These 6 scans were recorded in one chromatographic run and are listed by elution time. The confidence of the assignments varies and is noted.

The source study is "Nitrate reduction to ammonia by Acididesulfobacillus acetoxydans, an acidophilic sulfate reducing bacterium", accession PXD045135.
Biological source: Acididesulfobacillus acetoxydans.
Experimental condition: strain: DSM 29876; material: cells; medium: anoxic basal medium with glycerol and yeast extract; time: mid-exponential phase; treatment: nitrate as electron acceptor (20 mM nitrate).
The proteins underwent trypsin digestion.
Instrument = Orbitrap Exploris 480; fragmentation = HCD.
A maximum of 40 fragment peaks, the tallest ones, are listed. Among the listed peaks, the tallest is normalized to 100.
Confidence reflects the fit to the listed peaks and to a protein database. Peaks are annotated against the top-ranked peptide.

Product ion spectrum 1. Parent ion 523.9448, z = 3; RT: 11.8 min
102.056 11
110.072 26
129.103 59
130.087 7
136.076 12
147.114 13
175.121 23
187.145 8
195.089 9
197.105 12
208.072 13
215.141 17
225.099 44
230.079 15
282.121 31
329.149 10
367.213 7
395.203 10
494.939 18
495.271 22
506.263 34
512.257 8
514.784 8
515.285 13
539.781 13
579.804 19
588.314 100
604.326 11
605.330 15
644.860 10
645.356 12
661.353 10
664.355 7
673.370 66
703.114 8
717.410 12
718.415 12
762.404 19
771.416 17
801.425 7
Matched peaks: 175.121 y1, 539.781 y9(2+), 588.314 y10(2+), 644.860 y11(2+), 673.370 y12(2+), 225.099 b2, 282.121 b3, 395.203 b4, 579.804 y10-NH3(2+), 664.355 y12-H2O(2+), 197.105 a2, 367.213 a4, 195.089 internal HG, 102.056 immonium E, 110.072 immonium H, 136.076 immonium Y, 645.356 y11(2+) 13C
Putative peptide: SHGLPPSVYETARR - 90%
Modified residues: none | Matched intensity: 54% | From protein: 4-hydroxy-3-methylbut-2-enyl diphosphate reductase (ispH, A0A8S0WGN4) | Neutral mass: 1568.813 Da

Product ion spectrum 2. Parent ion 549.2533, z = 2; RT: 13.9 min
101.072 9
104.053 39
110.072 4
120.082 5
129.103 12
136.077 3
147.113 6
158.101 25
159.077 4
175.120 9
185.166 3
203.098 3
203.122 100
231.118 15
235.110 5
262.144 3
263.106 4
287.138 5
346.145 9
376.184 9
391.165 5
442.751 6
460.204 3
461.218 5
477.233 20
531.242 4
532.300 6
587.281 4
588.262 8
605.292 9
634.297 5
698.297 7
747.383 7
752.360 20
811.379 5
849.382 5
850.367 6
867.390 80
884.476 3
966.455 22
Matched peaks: 147.113 y1, 262.144 y2, 376.184 y3, 477.233 y4, 605.292 y5, 752.360 y6, 867.390 y7, 966.455 y8, 231.118 b2, 346.145 b3, 129.103 y1-H2O, 460.204 y4-NH3, 587.281 y5-H2O, 588.262 y5-NH3, 849.382 y7-H2O, 850.367 y7-NH3, 203.122 a2, 235.110 internal DF-CO, 263.106 internal DF, 391.165 internal DFQ, 101.072 immonium Q, 104.053 immonium M, 120.082 immonium F
Putative peptide: MVDFQTNDK - 99%
Modified residues: none | Matched intensity: 79% | From protein: Activator of (R)-2-hydroxyglutaryl-CoA dehydratase (DEACI_0126, A0A8S0X2U2) | Neutral mass: 1096.492 Da

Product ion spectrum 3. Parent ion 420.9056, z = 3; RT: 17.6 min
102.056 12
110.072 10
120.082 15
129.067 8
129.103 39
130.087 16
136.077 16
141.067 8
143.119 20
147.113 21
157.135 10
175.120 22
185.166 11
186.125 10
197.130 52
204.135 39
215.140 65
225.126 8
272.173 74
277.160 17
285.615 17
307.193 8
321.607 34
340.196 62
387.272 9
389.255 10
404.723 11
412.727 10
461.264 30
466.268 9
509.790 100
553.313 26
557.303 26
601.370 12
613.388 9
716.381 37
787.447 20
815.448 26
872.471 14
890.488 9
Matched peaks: 147.113 y1, 204.135 y2, 466.268 y4, 404.723 y7(2+), 461.264 y8(2+), 509.790 y9(2+), 340.196 y9(3+), 129.103 y1-H2O, 130.087 y1-NH3, 186.125 y2-H2O, 225.126 b2-H2O, 102.056 a1, 215.140 a2, 553.313 internal PIRAD, 716.381 internal PIRADY, 136.077 immonium Y
Putative peptide: ELPIRADYVGK - 99%
Modified residues: none | Matched intensity: 53% | From protein: Bifunctional protein PyrR (pyrR, A0A8S0X6W9) | Neutral mass: 1259.695 Da

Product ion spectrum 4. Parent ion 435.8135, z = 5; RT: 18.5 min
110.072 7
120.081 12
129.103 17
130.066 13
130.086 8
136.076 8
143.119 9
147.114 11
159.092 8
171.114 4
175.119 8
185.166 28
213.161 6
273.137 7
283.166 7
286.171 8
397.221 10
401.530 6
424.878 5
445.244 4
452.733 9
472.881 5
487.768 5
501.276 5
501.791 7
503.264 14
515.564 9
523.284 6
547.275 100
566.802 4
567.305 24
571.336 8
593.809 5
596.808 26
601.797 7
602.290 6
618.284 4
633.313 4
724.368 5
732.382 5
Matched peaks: 147.114 y1, 515.564 b13(3+), 129.103 y1-H2O, 130.086 y1-NH3, 110.072 immonium H, 136.076 immonium Y, 159.092 immonium W
Putative peptide: GAHYKPDYPERDDANWLK - 60%
Neutral mass: 2174.031 Da

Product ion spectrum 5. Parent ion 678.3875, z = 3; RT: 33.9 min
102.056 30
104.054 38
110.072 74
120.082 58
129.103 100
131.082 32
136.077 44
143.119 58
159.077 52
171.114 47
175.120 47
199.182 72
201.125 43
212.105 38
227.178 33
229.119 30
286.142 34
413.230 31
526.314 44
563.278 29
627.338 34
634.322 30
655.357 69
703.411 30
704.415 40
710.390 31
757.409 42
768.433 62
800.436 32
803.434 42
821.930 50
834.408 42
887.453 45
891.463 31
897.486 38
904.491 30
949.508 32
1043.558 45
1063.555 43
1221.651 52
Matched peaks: 710.390 y5, 1221.651 y10, 227.178 b2, 129.103 y1-H2O, 199.182 a2, 102.056 immonium E, 136.077 immonium Y
Putative peptide: ILDQTKLPVESVYLWTK - 60%
Neutral mass: 2032.141 Da

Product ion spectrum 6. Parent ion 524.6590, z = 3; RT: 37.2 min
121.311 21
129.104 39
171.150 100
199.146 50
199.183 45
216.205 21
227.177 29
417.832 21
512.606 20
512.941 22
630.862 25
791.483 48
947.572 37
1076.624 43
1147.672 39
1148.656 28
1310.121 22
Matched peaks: 791.483 y7, 947.572 y9, 1076.624 y10, 1147.672 y11, 630.862 y12(2+), 199.146 b2, 129.104 y1-H2O, 171.150 a2, 199.183 internal IL-CO, 227.177 internal IL
Putative peptide: VVILAEGVNAFIAKK - 90%
Modified residues: none | Matched intensity: 75% | From protein: Protein FixC (DEACI_2543, A0A8S0VXG4) | Neutral mass: 1570.955 Da